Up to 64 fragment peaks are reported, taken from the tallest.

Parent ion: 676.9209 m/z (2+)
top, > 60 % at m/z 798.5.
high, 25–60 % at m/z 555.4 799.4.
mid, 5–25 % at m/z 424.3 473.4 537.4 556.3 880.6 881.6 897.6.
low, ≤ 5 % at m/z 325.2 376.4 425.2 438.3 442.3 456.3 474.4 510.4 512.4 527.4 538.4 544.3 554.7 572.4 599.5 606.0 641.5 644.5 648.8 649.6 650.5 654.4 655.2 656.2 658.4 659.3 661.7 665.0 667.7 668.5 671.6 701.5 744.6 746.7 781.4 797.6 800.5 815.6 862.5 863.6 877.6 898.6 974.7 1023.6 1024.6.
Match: AAISLVPEVPK(tmt), 99%
Modifications: a TMT 6/10/11-plex tag on K11
Molecular formula: C60[13C]4H110N13[15N]O17
Cleavages seen: 3 of 10
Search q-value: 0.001
Order not fixed by the main ion series: A1-L5, P7-V9, P10-K11
Ions assigned: y5 = 798.5, b6 = 555.4, y5 isotope = 799.4, y2 = 473.4, b9 = 880.6, b6-H2O = 537.4, y6 = 897.6, b6 isotope = 556.3, b9 isotope = 881.6, a6 = 527.4, y6 isotope = 898.6, y2 isotope = 474.4, b5-H2O = 438.3, b9-H2O = 862.5, b9-H2O isotope = 863.6

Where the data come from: Species of origin: Homo sapiens. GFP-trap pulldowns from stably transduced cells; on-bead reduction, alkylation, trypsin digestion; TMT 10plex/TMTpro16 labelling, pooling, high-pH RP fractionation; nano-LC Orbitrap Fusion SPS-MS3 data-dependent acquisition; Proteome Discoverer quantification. Experimental condition: material: GFP-trap pulldown from cultured cells; treatment: GFP-trap pull-down; method: TMT 10plex, high-pH fractionated, SPS-MS3, Proteome Discoverer result file. Peptides were generated by digestion with trypsin. Ions fragmented via CID. Fragment masses are of low resolution, good to about 0.5 m/z.